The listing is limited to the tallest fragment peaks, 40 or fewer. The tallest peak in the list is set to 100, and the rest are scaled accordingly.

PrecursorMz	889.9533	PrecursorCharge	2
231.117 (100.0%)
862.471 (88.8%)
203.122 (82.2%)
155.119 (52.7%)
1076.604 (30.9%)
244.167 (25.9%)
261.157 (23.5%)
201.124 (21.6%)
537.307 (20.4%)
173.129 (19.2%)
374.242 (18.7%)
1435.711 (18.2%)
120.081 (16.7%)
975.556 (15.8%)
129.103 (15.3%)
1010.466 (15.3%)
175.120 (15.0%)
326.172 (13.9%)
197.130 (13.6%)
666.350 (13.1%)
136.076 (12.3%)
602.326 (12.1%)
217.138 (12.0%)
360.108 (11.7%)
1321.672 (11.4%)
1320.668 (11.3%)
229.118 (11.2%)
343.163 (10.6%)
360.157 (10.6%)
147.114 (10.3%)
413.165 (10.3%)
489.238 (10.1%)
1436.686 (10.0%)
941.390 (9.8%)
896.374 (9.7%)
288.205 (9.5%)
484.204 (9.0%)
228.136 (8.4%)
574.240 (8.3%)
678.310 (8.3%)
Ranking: {"VMIDN[Deamidated]ETLPVEYLGGK": "near certain"}
PTMs: deamidation on N5 | Elemental formula: C79H127N17O27S | Precursor error: +6.3 ppm | Explained intensity: 68% | Source protein: Carnitine O-acetyltransferase (CRAT, P43155) | Location: 151-166 | Organism: Homo sapiens | Neutral mass: 1777.892 Da | Order not fixed by the main ion series: V1-M2, N5-E6, P9-V10
Matched peaks: 147.114 (y1); 261.157 (y3); 374.242 (y4); 537.307 (y5); 666.350 (y6); 862.471 (y8); 975.556 (y9); 1076.604 (y10); 1320.668 (y12); 1435.711 (y13); 231.117 (b2); 129.103 (y1-H2O); 203.122 (a2); 197.130 (int. PV); 201.124 (int. ID-CO); 228.136 (int. LGG); 229.118 (int. ID); 326.172 (int. PVE); 360.108 (int. DN[Deamidated]E); 489.238 (int. PVEY); 136.076 (Y immonium); 1321.672 (y12 13C)

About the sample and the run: Material from Homo sapiens was analysed. Conditions of this sample: method: Q Exactive, LC-MS/MS. The digestion used trypsin. Fragmentation by HCD.